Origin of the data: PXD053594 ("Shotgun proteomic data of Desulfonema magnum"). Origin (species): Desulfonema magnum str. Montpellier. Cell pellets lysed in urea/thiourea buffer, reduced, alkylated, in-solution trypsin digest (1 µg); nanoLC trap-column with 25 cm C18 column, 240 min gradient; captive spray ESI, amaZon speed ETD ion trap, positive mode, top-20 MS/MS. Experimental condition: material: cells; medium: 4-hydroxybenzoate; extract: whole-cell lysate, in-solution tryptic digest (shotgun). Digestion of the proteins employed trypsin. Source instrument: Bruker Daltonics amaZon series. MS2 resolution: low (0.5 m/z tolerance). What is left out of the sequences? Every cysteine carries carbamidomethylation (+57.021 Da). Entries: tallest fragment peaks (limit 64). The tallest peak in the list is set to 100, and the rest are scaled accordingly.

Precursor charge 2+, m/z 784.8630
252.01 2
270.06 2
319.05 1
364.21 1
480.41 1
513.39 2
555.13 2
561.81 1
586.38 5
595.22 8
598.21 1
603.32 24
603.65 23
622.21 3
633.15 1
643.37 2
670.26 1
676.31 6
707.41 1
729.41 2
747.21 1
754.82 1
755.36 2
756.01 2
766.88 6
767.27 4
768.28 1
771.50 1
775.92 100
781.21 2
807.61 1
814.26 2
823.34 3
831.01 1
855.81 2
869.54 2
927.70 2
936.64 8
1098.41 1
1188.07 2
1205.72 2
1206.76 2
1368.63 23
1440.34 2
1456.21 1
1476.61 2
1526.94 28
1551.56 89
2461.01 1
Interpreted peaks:
* 676.31 = y_5
* 823.34 = y_6
* 936.64 = y_7
* 555.13 = y_9^2
* 603.32 = y_10^2
* 1368.63 = y_11
* 775.92 = prec-H2O^2
Sequences that fit: {"EAYPGDIFYNHSR": "near certain, 99%"}
PTMs: none; Formula: C71H97N19O22; Precursor mass error: +3.8 ppm; Matched intensity: 43%; Bonds covered: 6 of 12; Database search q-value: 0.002; Protein match: ATP synthase subunit alpha (atpA, A0A975BXY0); Protein positions: 284-296; Residues the ladder does not order: E1-A2, G5-D6, Y9-R13